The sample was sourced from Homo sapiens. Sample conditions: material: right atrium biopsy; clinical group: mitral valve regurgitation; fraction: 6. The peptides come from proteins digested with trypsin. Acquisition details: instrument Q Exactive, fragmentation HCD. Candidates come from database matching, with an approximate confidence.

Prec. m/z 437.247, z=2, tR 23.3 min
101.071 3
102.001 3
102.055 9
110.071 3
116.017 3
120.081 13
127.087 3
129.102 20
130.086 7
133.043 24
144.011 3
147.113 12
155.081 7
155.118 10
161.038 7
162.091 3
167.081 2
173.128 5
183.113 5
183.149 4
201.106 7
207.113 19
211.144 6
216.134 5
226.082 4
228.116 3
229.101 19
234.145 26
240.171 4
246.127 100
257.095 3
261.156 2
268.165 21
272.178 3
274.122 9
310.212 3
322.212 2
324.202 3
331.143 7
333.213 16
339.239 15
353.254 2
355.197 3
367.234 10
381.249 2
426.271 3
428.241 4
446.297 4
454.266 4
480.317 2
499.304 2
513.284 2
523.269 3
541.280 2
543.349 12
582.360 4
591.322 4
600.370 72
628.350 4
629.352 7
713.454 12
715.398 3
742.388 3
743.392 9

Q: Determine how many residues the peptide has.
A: A total of 8 residues.

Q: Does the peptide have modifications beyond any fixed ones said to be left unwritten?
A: Yes, specifically carbamidomethylation on C1.

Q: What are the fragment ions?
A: 147.113 y1 +K; 234.145 y2 +S; 333.213 y3 +V; 446.297 y4 +L; 543.349 y5 +P; 272.178 y5²⁺; 600.370 y6 +G; 713.454 y7 +L; 274.122 b2 +C[Carbamidomethyl]L; 331.143 b3 +G; 541.280 b5 +PL; 129.102 y1-H2O; 130.086 y1-NH3; 216.134 y2-H2O; 582.360 y6-H2O; 523.269 b5-H2O; 133.043 a1; 246.127 a2; 513.284 a5; 428.241 precursor-H2O²⁺; 127.087 internal GP-CO; 155.081 internal GP; 183.149 internal PL-CO; 211.144 internal PL; 268.165 internal LGP; 310.212 internal PLV; 367.234 internal GPLV; 381.249 internal LGPL

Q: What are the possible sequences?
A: C[Carbamidomethyl]LGPLVSK
Conf.: 0.99

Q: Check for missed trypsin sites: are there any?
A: There are none.